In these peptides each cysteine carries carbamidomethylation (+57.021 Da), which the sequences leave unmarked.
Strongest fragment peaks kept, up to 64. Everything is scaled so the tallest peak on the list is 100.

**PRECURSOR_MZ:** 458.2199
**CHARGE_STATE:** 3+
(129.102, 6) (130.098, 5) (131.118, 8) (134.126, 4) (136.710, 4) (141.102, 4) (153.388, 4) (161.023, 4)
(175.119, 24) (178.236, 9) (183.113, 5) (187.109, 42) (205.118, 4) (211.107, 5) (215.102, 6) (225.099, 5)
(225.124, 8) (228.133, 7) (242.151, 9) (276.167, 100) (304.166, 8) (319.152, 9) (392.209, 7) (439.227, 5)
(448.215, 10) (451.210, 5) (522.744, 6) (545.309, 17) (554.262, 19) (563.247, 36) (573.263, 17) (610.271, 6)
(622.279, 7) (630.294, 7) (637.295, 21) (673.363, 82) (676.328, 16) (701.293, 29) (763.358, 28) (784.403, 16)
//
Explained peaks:
| m/z | ion |
|---|---|
| 175.119 | y1 |
| 211.107 | b2-NH3 |
| 225.099 | int(SH) |
| 228.133 | b2 |
| 276.167 | y2 |
| 448.215 | y4 |
| 522.744 | y10^2 |
| 563.247 | y5 |
| 573.263 | y11^2 |
| 676.328 | y6 |
| 763.358 | y7 |
Assignment: INTGSHSLN(+0.98)GDTR
Confidence: confident, 99%
Calculated monoisotopic mass: 1371.6379 Da
Precursor neutral mass: 1371.638 Da
Residues whose order the peaks leave open: I1-N2, G4-H6, G10-D11

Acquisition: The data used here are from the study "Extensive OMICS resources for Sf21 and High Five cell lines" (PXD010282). The study's record names Spodoptera frugiperda and Trichoplusia ni. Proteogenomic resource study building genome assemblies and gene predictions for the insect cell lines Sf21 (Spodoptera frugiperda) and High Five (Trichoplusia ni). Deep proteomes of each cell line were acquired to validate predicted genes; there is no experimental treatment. Experimental condition: strain: High Five; material: cells; extract: tryptic peptides, high pH reversed-phase prefractionated; method: MaxQuant Andromeda peak list, HCD FTMS. The digestion used trypsin. Peaks come from MaxQuant's processed lists, in which most multiply charged fragments are given as 1+.